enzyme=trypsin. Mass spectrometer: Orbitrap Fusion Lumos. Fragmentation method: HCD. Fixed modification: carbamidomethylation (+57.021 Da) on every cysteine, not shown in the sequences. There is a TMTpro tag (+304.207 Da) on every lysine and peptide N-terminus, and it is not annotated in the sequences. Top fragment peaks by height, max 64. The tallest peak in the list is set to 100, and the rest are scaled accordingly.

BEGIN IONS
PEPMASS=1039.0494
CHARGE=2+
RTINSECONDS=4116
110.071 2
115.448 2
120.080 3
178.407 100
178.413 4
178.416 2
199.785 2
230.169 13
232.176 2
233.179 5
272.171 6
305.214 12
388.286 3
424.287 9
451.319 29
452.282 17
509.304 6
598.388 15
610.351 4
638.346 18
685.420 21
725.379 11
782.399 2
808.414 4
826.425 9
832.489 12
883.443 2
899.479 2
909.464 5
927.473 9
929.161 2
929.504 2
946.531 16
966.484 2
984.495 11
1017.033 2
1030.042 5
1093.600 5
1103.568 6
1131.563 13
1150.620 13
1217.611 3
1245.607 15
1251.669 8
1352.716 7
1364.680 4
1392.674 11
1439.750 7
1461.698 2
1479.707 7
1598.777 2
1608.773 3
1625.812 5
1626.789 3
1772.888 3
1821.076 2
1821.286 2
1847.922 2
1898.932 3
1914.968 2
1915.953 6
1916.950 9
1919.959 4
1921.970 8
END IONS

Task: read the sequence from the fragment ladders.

The precursor has m/z 1039.0494 and charge 2+, which gives a neutral mass of 2076.084 Da.

y ladder, read from the C-terminal end, beginning with water plus a proton (19.018):
y1 451.319: +432.301 = K(+304.21)
y2 598.388: +147.069 = F
y3 685.420: +87.032 = S
y4 832.489: +147.069 = F
y5 946.531: +114.042 = N
y6 1093.600: +147.069 = F
y7 1150.620: +57.020 = G
y8 1251.669: +101.049 = T
y9 1352.716: +101.047 = T
y10 1439.750: +87.034 = S
y? 1625.812: +186.062 = tentatively W, or A + D, or E + G, order unknown
From the last y ion to the intact peptide (MH+): 451.28 = F with the terminal +304.21

The b-ion series, read from the N-terminus, with a start of 1.007 (one proton):
b1 452.282: +451.275 = F with the terminal +304.21
b2 509.304: +57.022 = G
b3 638.346: +129.042 = E
b4 725.379: +87.033 = S
b5 826.425: +101.046 = T
b6 927.473: +101.048 = T
b7 984.495: +57.022 = G
b8 1131.563: +147.068 = F
b9 1245.607: +114.044 = N
b10 1392.674: +147.067 = F
b11 1479.707: +87.033 = S
b12 1626.789: +147.082 = F
From the end of the b ladder to the whole peptide (MH+, less water): 432.29 = K(+304.21)

It matches FGESTTGFNFSFK, which is 2076.081 Da by calculation.

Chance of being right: 99%
What each peak is: 451.319 [y1], 685.420 [y3], 638.346 [b3], 452.282 [b1], 946.531 [y5], 598.388 [y2], 1245.607 [b9], 1150.620 [y7], 1131.563 [b8], 832.489 [y4], 305.214 [whole tag], 1392.674 [b10], 984.495 [b7], 725.379 [b4], 424.287 [a1], 826.425 [b5], 927.473 [b6], 1251.669 [y8], 1439.750 [y10], 1352.716 [y9], 1479.707 [b11], 1103.568 [a8], 509.304 [b2], 1030.042 [precursor-H2O++], 909.464 [b6-H2O], 1093.600 [y6], 1625.812 [y12], 610.351 [a3], 808.414 [b5-H2O], 1364.680 [a10], 1626.789 [b12], 1217.611 [a9], 120.080 [imm(F)], 1608.773 [b12-H2O], 899.479 [a6], 966.484 [b7-H2O], 1461.698 [b11-H2O], 929.504 [y5-NH3], 1598.777 [a12]